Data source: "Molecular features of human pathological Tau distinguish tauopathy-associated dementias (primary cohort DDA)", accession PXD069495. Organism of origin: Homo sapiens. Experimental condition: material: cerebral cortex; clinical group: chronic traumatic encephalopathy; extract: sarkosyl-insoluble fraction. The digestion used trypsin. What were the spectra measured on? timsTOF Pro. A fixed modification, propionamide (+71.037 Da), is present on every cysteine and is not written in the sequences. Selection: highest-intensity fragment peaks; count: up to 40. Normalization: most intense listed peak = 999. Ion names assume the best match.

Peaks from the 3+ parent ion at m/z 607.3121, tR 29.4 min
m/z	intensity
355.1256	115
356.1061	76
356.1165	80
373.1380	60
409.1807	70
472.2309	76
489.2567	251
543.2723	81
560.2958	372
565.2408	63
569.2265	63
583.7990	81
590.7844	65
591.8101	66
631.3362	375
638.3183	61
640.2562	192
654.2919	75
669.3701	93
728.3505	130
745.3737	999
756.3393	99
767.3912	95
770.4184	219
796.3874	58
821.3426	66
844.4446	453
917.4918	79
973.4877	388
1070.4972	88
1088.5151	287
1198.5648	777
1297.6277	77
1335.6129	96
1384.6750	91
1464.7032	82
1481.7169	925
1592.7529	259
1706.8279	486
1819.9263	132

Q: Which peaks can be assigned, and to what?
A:
565.2408  int(PSDQH)
591.8101  y10 2+
638.3183  b6
669.3701  y6
770.4184  y7
796.3874  y14-H2O 2+
917.4918  y8
1297.6277  y11
1384.6750  y12
1464.7032  y13-NH3
1481.7169  y13
1592.7529  y14-NH3
1706.8279  y15
1819.9263  prec

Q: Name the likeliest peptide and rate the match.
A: LPQPSDQHFTSAVHQK
P(correct): 0.99
Runners-up: n/a

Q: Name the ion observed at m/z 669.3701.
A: Peak m/z 669.3701 -> y6: the last 6 residues (SAVHQK), charge 1+.

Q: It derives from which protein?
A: Unconventional myosin-VI (MYO6, Q9UM54), residues 535 to 550.

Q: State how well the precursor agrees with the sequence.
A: theoretical_mz=607.3077; error=+7.2 ppm.

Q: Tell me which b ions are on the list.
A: b6.